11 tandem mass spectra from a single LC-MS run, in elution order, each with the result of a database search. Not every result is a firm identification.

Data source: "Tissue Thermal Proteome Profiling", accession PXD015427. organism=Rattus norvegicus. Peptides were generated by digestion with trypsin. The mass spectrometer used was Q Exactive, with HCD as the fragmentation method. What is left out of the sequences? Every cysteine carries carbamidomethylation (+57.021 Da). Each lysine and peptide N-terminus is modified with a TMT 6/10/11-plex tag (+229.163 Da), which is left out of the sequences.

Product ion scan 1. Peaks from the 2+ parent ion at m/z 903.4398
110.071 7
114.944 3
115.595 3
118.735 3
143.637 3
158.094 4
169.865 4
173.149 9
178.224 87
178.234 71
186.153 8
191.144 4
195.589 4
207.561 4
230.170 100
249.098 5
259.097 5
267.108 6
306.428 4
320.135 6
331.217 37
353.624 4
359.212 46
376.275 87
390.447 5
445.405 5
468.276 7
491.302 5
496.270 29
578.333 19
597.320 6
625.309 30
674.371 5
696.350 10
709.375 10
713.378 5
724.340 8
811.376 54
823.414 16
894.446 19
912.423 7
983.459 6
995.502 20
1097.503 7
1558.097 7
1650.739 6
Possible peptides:
* EHEADTANMSDK 99%
Protein's organism: Rattus norvegicus
Assignments: [(376.275, "y1"), (491.302, "y2"), (578.333, "y3"), (709.375, "y4"), (823.414, "y5"), (894.446, "y6"), (995.502, "y7"), (724.340, "y11 2+"), (359.212, "b1"), (496.270, "b2"), (625.309, "b3"), (696.350, "b4"), (811.376, "b5"), (912.423, "b6"), (983.459, "b7"), (1097.503, "b8"), (331.217, "a1"), (468.276, "a2"), (597.320, "a3"), (249.098, "int. HE-H2O"), (267.108, "int. HE"), (110.071, "immonium H"), (230.170, "whole tag")]

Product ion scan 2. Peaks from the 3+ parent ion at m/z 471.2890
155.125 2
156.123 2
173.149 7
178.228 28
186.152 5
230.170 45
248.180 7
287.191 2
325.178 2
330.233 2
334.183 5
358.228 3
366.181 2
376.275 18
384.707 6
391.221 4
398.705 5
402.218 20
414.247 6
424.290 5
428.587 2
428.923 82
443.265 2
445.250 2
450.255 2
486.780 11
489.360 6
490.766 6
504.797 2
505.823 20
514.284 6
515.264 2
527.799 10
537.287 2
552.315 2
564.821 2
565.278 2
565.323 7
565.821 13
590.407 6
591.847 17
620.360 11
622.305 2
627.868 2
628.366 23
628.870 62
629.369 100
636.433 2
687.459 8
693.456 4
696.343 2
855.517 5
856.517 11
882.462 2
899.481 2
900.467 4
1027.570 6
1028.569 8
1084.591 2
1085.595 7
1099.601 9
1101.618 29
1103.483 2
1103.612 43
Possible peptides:
* GDYGGKK 90%
Protein's organism: Rattus norvegicus
Assignments: [(376.275, "y1"), (424.290, "y4 2+"), (505.823, "y5 2+"), (287.191, "b1"), (402.218, "b2"), (565.278, "b3"), (622.305, "b4"), (537.287, "a3"), (230.170, "whole tag")]

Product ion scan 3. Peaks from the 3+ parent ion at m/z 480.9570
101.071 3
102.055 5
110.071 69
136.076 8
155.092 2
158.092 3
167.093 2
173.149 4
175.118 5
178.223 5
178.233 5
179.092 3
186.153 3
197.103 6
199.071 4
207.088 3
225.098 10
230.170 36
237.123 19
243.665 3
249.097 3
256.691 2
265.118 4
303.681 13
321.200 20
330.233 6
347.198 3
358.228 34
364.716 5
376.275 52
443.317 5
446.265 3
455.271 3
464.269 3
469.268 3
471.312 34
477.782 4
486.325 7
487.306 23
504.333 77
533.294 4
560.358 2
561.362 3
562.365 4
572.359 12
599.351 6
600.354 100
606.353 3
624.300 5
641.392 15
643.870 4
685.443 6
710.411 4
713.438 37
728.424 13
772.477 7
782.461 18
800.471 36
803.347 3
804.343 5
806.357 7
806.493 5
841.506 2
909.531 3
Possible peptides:
* QLEISHQK 99%
Protein's organism: Rattus norvegicus
Assignments: [(376.275, "y1"), (504.333, "y2"), (641.392, "y3"), (321.200, "y3 2+"), (728.424, "y4"), (364.716, "y4 2+"), (841.506, "y5"), (358.228, "b1"), (471.312, "b2"), (600.354, "b3"), (713.438, "b4"), (800.471, "b5"), (469.268, "b6 2+"), (533.294, "b7 2+"), (486.325, "y2-H2O"), (487.306, "y2-NH3"), (710.411, "y4-H2O"), (782.461, "b5-H2O"), (330.233, "a1"), (443.317, "a2"), (572.359, "a3"), (685.443, "a4"), (772.477, "a5"), (197.103, "int. SH-CO"), (207.088, "int. SH-H2O"), (225.098, "int. SH"), (101.071, "immonium Q"), (102.055, "immonium E"), (110.071, "immonium H"), (230.170, "whole tag")]

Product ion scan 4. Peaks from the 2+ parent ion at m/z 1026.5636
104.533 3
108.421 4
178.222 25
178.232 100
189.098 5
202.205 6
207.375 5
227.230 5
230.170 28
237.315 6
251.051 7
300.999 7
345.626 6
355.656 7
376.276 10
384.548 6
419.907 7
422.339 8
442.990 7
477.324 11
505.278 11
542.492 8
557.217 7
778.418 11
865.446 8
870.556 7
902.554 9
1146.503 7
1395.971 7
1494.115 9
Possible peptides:
* TSSVSSSPSTPTQVTK 90%
Protein's organism: Rattus norvegicus
Assignments: [(376.276, "y1"), (477.324, "y2"), (902.554, "y6"), (505.278, "b3"), (778.418, "b6"), (865.446, "b7"), (230.170, "whole tag")]

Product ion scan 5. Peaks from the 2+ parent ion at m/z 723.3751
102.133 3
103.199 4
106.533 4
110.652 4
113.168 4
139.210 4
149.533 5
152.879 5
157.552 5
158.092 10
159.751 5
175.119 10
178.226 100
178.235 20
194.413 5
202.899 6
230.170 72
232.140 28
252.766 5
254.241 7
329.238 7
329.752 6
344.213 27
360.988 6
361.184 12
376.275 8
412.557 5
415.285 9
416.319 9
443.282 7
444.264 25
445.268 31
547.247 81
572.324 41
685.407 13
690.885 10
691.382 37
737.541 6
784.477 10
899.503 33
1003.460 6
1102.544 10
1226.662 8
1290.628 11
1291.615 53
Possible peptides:
* NVELVDGEEGR 99%
Protein's organism: Rattus norvegicus
Assignments: [(175.119, "y1"), (232.140, "y2"), (361.184, "y3"), (547.247, "y5"), (1003.460, "y9"), (1102.544, "y10"), (344.213, "b1"), (443.282, "b2"), (572.324, "b3"), (685.407, "b4"), (784.477, "b5"), (899.503, "b6"), (158.092, "y1-NH3"), (415.285, "a2"), (230.170, "whole tag")]

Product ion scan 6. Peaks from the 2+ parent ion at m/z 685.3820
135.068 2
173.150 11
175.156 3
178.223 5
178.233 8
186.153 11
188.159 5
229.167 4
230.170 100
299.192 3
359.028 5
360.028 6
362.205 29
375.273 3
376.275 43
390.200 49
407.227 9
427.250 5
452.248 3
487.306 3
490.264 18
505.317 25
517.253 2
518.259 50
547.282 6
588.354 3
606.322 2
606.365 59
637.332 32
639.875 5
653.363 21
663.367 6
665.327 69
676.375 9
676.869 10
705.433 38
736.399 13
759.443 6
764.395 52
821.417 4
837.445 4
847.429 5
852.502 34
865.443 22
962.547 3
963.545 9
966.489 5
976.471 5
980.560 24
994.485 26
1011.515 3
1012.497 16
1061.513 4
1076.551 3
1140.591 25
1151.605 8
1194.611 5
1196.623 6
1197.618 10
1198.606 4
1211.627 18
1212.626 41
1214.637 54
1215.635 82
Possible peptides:
* CQFVTEK 99%
Protein's organism: Rattus norvegicus
Assignments: [(376.275, "y1"), (505.317, "y2"), (606.365, "y3"), (705.433, "y4"), (852.502, "y5"), (980.560, "y6"), (390.200, "b1"), (518.259, "b2"), (665.327, "b3"), (764.395, "b4"), (865.443, "b5"), (994.485, "b6"), (487.306, "y2-H2O"), (588.354, "y3-H2O"), (962.547, "y6-H2O"), (847.429, "b5-H2O"), (976.471, "b6-H2O"), (362.205, "a1"), (490.264, "a2"), (637.332, "a3"), (736.399, "a4"), (837.445, "a5"), (966.489, "a6"), (676.375, "prec-H2O 2+"), (676.869, "prec-NH3 2+"), (230.170, "whole tag")]

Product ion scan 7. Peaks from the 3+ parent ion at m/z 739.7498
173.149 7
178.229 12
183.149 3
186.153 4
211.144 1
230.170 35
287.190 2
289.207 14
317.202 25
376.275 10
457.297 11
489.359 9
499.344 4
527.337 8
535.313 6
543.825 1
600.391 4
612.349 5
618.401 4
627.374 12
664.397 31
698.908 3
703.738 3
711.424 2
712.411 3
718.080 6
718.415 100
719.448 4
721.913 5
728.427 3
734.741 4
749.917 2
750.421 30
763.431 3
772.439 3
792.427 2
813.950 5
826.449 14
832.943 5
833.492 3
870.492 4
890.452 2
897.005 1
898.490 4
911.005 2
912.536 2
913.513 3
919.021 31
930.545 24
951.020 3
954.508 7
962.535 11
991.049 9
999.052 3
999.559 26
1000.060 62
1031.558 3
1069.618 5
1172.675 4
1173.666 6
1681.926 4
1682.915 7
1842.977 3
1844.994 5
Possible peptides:
* SPLTM[+15.9949]DQIRPNTELK 99%
Protein's organism: Rattus norvegicus
Assignments: [(376.275, "y1"), (489.359, "y2"), (618.401, "y3"), (719.448, "y4"), (833.492, "y5"), (930.545, "y6"), (543.825, "y7 2+"), (664.397, "y9 2+"), (721.913, "y10 2+"), (951.020, "y14 2+"), (317.202, "b1"), (527.337, "b3"), (890.452, "b6"), (600.391, "y3-H2O"), (912.536, "y6-H2O"), (913.513, "y6-NH3"), (1069.618, "y7-NH3"), (535.313, "y7-NH3 2+"), (919.021, "y14-CH4SO 2+"), (711.424, "b5-CH4SO"), (826.449, "b6-CH4SO"), (954.508, "b7-CH4SO"), (289.207, "a1"), (499.344, "a3"), (718.415, "prec-CH4SO 3+"), (230.170, "whole tag")]

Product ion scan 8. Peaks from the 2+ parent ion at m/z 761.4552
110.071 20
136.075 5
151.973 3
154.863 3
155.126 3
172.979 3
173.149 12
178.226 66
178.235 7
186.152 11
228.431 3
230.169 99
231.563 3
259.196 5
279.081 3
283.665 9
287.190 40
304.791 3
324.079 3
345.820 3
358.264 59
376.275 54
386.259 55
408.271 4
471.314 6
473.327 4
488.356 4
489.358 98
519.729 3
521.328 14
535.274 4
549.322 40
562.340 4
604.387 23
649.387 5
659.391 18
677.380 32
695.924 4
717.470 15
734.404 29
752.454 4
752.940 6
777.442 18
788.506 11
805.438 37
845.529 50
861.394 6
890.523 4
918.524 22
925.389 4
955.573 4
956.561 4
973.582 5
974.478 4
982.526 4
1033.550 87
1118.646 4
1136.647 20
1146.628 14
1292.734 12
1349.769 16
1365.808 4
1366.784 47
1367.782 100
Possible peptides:
* GVYQGALDLK 99%
Protein's organism: Rattus norvegicus
Assignments: [(376.275, "y1"), (489.358, "y2"), (604.387, "y3"), (717.470, "y4"), (788.506, "y5"), (845.529, "y6"), (973.582, "y7"), (1136.647, "y8"), (287.190, "b1"), (386.259, "b2"), (549.322, "b3"), (677.380, "b4"), (734.404, "b5"), (805.438, "b6"), (918.524, "b7"), (1033.550, "b8"), (1146.628, "b9"), (955.573, "y7-H2O"), (956.561, "y7-NH3"), (1118.646, "y8-H2O"), (259.196, "a1"), (358.264, "a2"), (521.328, "a3"), (649.387, "a4"), (777.442, "a6"), (890.523, "a7"), (752.454, "prec-H2O 2+"), (752.940, "prec-NH3 2+"), (136.075, "immonium Y"), (230.169, "whole tag")]

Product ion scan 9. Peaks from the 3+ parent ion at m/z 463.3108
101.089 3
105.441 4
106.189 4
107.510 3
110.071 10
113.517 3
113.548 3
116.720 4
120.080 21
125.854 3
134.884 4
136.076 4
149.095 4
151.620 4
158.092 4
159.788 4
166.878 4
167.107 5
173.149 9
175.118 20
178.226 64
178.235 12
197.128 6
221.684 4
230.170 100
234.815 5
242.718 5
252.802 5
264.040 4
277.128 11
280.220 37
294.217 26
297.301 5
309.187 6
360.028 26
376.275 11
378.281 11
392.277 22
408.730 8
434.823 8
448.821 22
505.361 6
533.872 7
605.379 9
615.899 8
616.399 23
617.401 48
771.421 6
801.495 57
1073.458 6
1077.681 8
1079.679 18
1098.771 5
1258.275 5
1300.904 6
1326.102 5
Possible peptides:
* KPVLLGFR 98%
Protein's organism: Rattus norvegicus
Assignments: [(175.118, "y1"), (605.379, "y5"), (801.495, "y7"), (294.217, "b1 2+"), (392.277, "b3 2+"), (448.821, "b4 2+"), (505.361, "b5 2+"), (533.872, "b6 2+"), (158.092, "y1-NH3"), (120.080, "immonium F"), (230.170, "whole tag")]

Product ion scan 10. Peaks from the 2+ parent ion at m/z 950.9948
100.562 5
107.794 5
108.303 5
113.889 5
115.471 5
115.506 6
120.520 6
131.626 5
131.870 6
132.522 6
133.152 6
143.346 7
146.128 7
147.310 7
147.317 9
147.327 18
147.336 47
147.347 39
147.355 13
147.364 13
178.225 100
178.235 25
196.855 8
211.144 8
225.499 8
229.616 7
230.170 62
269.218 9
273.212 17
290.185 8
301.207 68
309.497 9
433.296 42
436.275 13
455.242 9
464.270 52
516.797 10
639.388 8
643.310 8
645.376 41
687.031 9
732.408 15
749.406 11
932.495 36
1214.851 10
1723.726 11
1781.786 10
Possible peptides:
* AYPTSICFSPDGK 99%
Protein's organism: Rattus norvegicus
Assignments: [(433.296, "y2"), (645.376, "y4"), (732.408, "y5"), (301.207, "b1"), (464.270, "b2"), (749.406, "b5"), (273.212, "a1"), (436.275, "a2"), (230.170, "whole tag")]

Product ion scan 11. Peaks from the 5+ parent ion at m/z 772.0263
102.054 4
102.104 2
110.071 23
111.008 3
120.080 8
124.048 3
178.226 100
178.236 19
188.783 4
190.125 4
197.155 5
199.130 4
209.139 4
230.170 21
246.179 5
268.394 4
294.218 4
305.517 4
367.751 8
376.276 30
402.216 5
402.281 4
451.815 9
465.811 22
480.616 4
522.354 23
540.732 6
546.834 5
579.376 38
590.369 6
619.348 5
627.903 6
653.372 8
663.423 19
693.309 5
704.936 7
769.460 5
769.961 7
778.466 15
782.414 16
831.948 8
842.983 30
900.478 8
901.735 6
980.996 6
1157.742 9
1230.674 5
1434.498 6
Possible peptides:
* KFPVLNPATEEVICHVEEGDKADVDK 50%
* KFPVINPATEEVICHVEEGDKADVDK 50%
I/L variants: identical fragment masses.
Assignments under the best match: [(376.276, "y1"), (590.369, "y3"), (653.372, "y8 2+"), (782.414, "y10 2+"), (831.948, "y11 2+"), (900.478, "y12 2+"), (294.218, "b1 2+"), (367.751, "b2 2+"), (465.811, "b4 2+"), (522.354, "b5 2+"), (1157.742, "b6"), (579.376, "b6 2+"), (627.903, "b7 2+"), (663.423, "b8 2+"), (778.466, "b10 2+"), (842.983, "b11 2+"), (704.936, "b9-H2O 2+"), (769.460, "b10-H2O 2+"), (102.054, "immonium E"), (110.071, "immonium H"), (120.080, "immonium F"), (230.170, "whole tag"), (769.961, "b10-H2O 2+ isotope")]